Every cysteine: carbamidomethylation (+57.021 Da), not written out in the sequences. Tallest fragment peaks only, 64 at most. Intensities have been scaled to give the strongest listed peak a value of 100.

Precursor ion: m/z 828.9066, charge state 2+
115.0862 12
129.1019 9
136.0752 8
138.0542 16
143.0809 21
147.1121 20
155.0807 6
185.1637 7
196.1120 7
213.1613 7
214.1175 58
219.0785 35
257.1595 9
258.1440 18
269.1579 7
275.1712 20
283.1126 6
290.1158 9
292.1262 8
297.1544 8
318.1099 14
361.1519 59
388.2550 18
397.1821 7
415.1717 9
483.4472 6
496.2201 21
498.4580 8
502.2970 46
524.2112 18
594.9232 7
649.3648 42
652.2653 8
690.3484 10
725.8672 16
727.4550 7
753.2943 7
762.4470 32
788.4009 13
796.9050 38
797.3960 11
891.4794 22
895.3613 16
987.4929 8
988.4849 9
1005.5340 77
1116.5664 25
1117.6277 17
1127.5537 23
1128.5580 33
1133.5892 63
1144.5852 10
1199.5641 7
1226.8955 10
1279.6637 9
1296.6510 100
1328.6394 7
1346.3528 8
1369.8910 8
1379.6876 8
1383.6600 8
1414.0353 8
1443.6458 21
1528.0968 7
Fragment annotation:
147.1121 y1 +K
275.1712 y2 +Q
388.2550 y3 +L
502.2970 y4 +N
649.3648 y5 +F
762.4470 y6 +L
891.4794 y7 +E
1005.5340 y8 +N
1133.5892 y9 +Q
1296.6510 y10 +Y
143.0809 b2 +AA
214.1175 b3 +A
361.1519 b4 +M[Oxidation]
524.2112 b5 +Y
652.2653 b6 +Q
895.3613 b8 +NE
129.1019 y1-H2O
257.1595 y2-H2O
258.1440 y2-NH3
1116.5664 y9-NH3
1379.6876 y11-CH4SO
297.1544 b4-CH4SO
115.0862 a2
496.2201 a5
796.9050 precursor-CH4SO²⁺
219.0785 internal AM[Oxidation]
290.1158 internal AAM[Oxidation]
292.1262 internal YQ
136.0752 immonium Y
Possible peptides:
#1 AAAM[Oxidation]YQNELFNLQK | high
Modified residues: oxidation on M4 | Molecular formula: C73H113N19O23S | Explained intensity: 69% | Backbone bonds with an ion: 12 of 13 | Protein's organism: Homo sapiens

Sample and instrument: Sampled organism(s): Homo sapiens. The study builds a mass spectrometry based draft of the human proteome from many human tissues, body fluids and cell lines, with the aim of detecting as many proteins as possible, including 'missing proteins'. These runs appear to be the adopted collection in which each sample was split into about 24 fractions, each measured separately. The fragments were produced by HCD.